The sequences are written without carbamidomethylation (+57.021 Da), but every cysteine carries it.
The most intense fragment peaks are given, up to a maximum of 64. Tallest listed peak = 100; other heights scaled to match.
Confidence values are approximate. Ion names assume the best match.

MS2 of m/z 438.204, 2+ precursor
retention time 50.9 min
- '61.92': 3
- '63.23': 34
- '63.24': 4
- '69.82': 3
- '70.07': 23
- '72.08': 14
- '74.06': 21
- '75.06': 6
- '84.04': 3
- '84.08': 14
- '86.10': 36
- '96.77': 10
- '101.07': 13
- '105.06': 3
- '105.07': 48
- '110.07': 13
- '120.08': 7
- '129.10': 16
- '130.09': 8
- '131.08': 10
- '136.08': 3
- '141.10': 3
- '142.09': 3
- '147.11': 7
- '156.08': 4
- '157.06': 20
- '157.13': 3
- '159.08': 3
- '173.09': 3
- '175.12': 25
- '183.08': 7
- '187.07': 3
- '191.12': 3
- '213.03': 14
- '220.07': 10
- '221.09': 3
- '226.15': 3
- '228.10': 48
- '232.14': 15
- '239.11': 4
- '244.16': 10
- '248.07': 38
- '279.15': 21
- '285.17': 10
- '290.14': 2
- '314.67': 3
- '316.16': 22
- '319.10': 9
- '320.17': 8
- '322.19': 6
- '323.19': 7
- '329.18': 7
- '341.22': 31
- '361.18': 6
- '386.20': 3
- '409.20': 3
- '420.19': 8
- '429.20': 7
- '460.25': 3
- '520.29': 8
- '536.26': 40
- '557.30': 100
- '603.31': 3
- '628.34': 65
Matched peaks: 175.12 y1 +R, 232.14 y2 +G, 361.18 y3 +E, 460.25 y4 +V, 557.30 y5 +P, 279.15 y5(2+), 628.34 y6 +A, 314.67 y6(2+), 248.07 b2 +SC, 319.10 b3 +A, 220.07 a2, 70.07 Imm-P, 72.08 Imm-V, 84.04 Imm-E-18
Candidates, best first: {"SCAPVEGR": "confident, 99%"}
PTMs: only the fixed ones
Elemental formula: C34H58N12O13S
Matched intensity: 38%
Bond coverage: 6 of 7
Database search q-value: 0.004
Observed mass: 874.393 Da
Order not shown by the fragments: S1-C2

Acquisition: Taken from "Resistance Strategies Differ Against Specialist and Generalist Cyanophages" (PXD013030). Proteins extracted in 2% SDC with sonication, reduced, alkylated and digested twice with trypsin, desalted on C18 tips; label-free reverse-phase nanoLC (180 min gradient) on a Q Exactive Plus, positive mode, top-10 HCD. Sample conditions: organism: Synechococcus; treatment: cyanophage infection. Proteolysis: trypsin. Note that fragmentation was by HCD.